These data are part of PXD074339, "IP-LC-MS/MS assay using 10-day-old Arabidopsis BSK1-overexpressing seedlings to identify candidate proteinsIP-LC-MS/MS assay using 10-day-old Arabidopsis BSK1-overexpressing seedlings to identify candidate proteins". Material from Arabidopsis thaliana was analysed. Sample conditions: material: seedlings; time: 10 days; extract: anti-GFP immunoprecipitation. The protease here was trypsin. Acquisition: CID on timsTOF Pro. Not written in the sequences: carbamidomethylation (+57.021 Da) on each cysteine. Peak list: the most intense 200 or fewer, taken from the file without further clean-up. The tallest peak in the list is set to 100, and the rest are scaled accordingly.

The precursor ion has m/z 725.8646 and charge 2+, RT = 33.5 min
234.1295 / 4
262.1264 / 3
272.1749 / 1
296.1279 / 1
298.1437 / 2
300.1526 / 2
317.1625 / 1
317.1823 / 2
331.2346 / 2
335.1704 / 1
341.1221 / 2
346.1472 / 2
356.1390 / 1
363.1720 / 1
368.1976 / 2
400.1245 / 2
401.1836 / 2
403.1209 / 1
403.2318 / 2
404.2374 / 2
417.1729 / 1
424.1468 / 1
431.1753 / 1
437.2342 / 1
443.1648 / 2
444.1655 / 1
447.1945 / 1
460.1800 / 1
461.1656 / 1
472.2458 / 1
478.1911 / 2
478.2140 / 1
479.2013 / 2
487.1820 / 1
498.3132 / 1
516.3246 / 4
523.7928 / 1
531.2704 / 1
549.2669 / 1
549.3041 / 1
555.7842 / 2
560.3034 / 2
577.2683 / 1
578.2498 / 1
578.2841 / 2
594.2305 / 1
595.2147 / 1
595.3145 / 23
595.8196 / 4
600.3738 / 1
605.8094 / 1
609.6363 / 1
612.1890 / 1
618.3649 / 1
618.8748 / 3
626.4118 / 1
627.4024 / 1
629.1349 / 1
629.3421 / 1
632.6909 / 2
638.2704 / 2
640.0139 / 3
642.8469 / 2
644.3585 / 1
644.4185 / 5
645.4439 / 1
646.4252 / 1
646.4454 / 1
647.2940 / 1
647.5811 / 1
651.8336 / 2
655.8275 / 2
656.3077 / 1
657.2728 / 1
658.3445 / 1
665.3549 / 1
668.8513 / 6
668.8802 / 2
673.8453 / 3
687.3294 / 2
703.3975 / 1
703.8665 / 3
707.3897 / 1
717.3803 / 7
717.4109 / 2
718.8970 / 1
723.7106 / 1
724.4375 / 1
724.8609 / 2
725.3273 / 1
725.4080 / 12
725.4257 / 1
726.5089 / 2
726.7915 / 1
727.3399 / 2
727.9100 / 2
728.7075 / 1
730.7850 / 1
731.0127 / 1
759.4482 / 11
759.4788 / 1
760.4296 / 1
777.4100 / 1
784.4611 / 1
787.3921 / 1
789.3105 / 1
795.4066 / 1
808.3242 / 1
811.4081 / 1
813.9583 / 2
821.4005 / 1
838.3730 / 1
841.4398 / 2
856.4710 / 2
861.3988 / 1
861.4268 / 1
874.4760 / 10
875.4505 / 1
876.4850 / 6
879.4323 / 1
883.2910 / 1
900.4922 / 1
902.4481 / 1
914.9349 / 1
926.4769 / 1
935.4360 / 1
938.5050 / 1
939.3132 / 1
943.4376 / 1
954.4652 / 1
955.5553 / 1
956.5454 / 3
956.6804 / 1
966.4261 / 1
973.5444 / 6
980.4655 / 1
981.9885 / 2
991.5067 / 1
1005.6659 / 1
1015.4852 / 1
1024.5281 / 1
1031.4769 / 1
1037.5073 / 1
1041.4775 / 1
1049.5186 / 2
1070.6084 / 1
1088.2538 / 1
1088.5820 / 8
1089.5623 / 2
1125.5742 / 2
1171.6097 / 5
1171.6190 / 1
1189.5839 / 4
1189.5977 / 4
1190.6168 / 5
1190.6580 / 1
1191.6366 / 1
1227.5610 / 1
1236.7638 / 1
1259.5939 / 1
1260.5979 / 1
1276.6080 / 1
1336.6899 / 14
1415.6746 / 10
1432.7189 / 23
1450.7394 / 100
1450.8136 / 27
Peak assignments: y(3)+ +IDR = 403.2318 | y(4)+ +I = 516.3246 | y(5)+ +K = 644.4185 | y(6)+ +D = 759.4482 | y(7)+ +D = 874.4760 | y(8)+ +V = 973.5444 | y(9)+ +D = 1088.5820 | y(10)++ +T = 595.3145 | y(11)+ +F = 1336.6899 | y(11)++ = 668.8513 | b(2)+ +NF = 262.1264 | b(3)+ +T = 363.1720 | b(5)+ +DV = 577.2683 | b(11)+ = 1276.6080 | y(4)-H2O+ = 498.3132 | y(5)-H2O+ = 626.4118 | y(7)-H2O+ = 856.4710 | y(10)-H2O+ = 1171.6097 | b(3)-NH3+ = 346.1472 | b(7)-H2O+ = 789.3105 | b(9)-NH3+ = 1031.4769 | b(11)-NH3+ = 1259.5939 | a(2)+ = 234.1295 | p+ = 1450.7394 | internal DDKI = 472.2458 | y(10)++ isotope = 595.8196
Candidate: NFTDVDDKIIDR
Confidence: 99%
Modified residues: none; Formula: C62H99N17O23; Mass error: +3.2 ppm; Bond coverage: 10 of 11; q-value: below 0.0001; Measured neutral mass: 1449.715 Da; Residues whose order the peaks leave open: I10-D11